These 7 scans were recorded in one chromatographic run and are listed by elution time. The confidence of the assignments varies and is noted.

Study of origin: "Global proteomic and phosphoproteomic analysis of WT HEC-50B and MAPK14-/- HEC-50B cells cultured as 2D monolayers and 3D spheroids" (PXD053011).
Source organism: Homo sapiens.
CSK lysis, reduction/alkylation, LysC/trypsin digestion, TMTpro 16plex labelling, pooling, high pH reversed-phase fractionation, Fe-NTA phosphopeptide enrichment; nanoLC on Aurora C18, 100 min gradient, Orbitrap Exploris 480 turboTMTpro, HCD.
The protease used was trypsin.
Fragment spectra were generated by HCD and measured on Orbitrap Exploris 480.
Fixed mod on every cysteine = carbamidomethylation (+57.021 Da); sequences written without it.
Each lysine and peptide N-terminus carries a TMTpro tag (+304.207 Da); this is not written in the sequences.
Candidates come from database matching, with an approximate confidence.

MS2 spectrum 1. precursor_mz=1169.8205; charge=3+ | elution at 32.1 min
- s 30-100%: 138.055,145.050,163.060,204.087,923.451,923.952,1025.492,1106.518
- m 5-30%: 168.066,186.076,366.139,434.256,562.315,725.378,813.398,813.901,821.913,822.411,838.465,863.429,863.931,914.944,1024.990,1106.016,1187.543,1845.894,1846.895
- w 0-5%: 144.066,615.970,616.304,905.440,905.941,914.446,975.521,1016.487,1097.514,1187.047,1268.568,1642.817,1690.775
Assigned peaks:
- 138.055: ox HexNAc fragment
- 144.066: ox HexNAc fragment
- 168.066: ox HexNAc-2H2O
- 186.076: ox HexNAc-H2O
- 204.087: ox HexNAc
- 366.139: ox HexHexNAc
- 434.256: b1
- 562.315: b2
- 615.970: Y1+++
- 616.304: Y1+++ isotope
- 725.378: b3
- 821.913: Y0++
- 822.411: Y0++ isotope
- 838.465: b4
- 923.451: Y1++
- 923.952: Y1++ isotope
- 975.521: b5
- 1024.990: Y2++
- 1025.492: Y2++ isotope
- 1106.016: Y3++
- 1106.518: Y3++ isotope
- 1187.047: Y4++
- 1642.817: Y0
- 1845.894: Y1
- 1846.895: Y1 isotope
Possible identities: {"EQYIHEN[+1864.6342]YSR": "good, 90%"}
Chemical formula: C136[13C]7H224N20[15N]2O78; Precursor error: -0.5 ppm; Backbone bonds with an ion: 5 of 9; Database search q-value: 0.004

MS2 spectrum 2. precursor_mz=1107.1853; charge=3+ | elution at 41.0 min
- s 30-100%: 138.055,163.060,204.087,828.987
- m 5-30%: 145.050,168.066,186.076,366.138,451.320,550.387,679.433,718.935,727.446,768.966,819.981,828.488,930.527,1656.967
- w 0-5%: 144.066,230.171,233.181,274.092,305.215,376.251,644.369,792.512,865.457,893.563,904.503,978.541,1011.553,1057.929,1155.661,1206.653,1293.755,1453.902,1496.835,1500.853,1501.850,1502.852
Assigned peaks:
- 138.055: ox HexNAc fragment
- 144.066: ox HexNAc fragment
- 168.066: ox HexNAc-2H2O
- 186.076: ox HexNAc-H2O
- 204.087: ox HexNAc
- 305.215: intact tag
- 366.138: ox HexHexNAc
- 376.251: b1
- 451.320: y1
- 550.387: y2
- 644.369: b4-H2O
- 679.433: y3
- 727.446: Y0++
- 792.512: y4
- 828.987: Y1++
- 893.563: y5
- 904.503: b6
- 930.527: Y2++
- 1011.553: Y3++
- 1656.967: Y1
Possible identities: {"AN[+1864.6342]ATIEVK as its M+1 isotope": "good, 90%"}
Chemical formula: C122[13C]14H230N14[15N]4O74; Backbone bonds with an ion: 6 of 7; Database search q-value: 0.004

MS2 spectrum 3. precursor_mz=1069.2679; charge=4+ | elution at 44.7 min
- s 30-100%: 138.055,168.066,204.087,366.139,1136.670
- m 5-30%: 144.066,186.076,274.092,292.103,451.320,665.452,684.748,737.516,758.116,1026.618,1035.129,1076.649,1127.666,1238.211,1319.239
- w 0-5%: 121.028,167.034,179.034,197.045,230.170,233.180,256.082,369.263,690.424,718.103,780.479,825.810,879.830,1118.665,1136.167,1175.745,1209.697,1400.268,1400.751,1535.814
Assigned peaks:
- 138.055: ox HexNAc fragment
- 144.066: ox HexNAc fragment
- 168.066: ox HexNAc-2H2O
- 186.076: ox HexNAc-H2O
- 204.087: ox HexNAc
- 274.092: ox NeuAc-H2O
- 292.103: ox NeuAc
- 366.139: ox HexHexNAc
- 369.263: b1++
- 451.320: y1
- 665.452: y3
- 690.424: Y0+++
- 737.516: b1
- 758.116: Y1+++
- 780.479: y4
- 825.810: Y2+++
- 879.830: Y3+++
- 1035.129: Y0++
- 1136.670: Y1++
- 1175.745: b5
- 1238.211: Y2++
- 1319.239: Y3++
- 1400.268: Y4++
Possible identities: {"KPNNLNDTIK with an N-glycan of about 2205 Da, composition not settled": "good, 90%"}

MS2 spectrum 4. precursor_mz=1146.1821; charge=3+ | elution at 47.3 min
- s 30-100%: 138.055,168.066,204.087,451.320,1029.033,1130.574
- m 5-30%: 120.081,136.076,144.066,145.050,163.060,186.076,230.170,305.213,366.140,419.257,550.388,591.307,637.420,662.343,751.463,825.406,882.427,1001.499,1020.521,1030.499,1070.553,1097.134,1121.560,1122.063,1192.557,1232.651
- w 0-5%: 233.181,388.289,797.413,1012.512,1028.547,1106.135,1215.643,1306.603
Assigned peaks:
- 120.081: imm(F)
- 136.076: imm(Y)
- 138.055: ox HexNAc fragment
- 144.066: ox HexNAc fragment
- 168.066: ox HexNAc-2H2O
- 186.076: ox HexNAc-H2O
- 204.087: ox HexNAc
- 305.213: intact tag
- 366.140: ox HexHexNAc
- 419.257: b1
- 451.320: y1
- 550.388: y2
- 591.307: b3
- 637.420: y3
- 662.343: b4
- 751.463: y4
- 797.413: a5
- 825.406: b5
- 882.427: b6
- 1029.033: Y0++
- 1130.574: Y1++
- 1192.557: b8
- 1215.643: y8-NH3
- 1232.651: y8
- 1306.603: b9
Possible identities: {"NGDAYGFYN[+1378.4757]NSVK as its M+1 isotope": "good, 90%"}
Chemical formula: C132[13C]14H225N21[15N]4O68; Backbone bonds with an ion: 10 of 12; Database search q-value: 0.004

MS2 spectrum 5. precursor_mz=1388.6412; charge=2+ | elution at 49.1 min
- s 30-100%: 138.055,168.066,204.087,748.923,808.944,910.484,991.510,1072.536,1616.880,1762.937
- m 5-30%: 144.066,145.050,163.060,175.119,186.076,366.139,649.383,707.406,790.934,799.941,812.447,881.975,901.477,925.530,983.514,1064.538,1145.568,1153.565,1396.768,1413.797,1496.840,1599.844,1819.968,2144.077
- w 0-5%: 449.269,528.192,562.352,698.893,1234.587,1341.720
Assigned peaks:
- 138.055: ox HexNAc fragment
- 144.066: ox HexNAc fragment
- 168.066: ox HexNAc-2H2O
- 175.119: y1
- 186.076: ox HexNAc-H2O
- 204.087: ox HexNAc
- 366.139: ox HexHexNAc
- 449.269: b2
- 528.192: ox Hex2HexNAc
- 562.352: b3
- 649.383: b4
- 707.406: Y0++
- 808.944: Y1++
- 812.447: b5
- 881.975: Y1+Fuc++
- 910.484: Y2++
- 925.530: b6
- 983.514: Y2+Fuc++
- 991.510: Y3++
- 1072.536: Y4++
- 1153.565: Y5++
- 1413.797: Y0
- 1616.880: Y1
- 1762.937: Y1+Fuc
- 1819.968: Y2
- 2144.077: Y4
Possible identities: {"GSLSYLN[+1362.4808]VTR": "good, 90%"}
Chemical formula: C108[13C]7H191N17[15N]2O58; Precursor error: -2.8 ppm; Backbone bonds with an ion: 6 of 9; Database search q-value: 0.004

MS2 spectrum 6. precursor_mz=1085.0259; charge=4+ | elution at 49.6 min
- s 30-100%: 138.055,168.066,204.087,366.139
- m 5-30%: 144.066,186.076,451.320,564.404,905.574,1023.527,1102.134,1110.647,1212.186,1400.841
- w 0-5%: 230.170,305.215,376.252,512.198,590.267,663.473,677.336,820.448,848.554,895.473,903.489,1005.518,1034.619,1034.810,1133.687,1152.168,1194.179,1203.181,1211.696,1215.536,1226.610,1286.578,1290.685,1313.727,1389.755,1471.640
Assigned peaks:
- 138.055: ox HexNAc fragment
- 144.066: ox HexNAc fragment
- 168.066: ox HexNAc-2H2O
- 186.076: ox HexNAc-H2O
- 204.087: ox HexNAc
- 305.215: intact tag
- 366.139: ox HexHexNAc
- 376.252: b1
- 451.320: y1
- 564.404: y2
- 663.473: y3
- 820.448: b5
- 848.554: y5
- 905.574: y6
- 1034.619: y7
- 1110.647: Y0++
- 1133.687: y8
- 1212.186: Y1++
- 1313.727: Y2++
- 1400.841: y11
Possible identities: {"ANTTQPGIVEGGQVLK, glycosylated (about 2117 Da of glycan, composition uncertain)": "good, 90%"}

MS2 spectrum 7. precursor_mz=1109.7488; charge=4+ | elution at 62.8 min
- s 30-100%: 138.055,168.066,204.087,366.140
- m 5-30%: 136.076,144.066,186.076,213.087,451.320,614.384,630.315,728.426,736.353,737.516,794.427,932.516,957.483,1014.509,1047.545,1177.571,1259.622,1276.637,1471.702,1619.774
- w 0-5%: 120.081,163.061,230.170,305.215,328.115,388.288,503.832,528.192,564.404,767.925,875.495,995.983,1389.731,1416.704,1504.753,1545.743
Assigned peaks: no ion series assigned
Possible identities: none found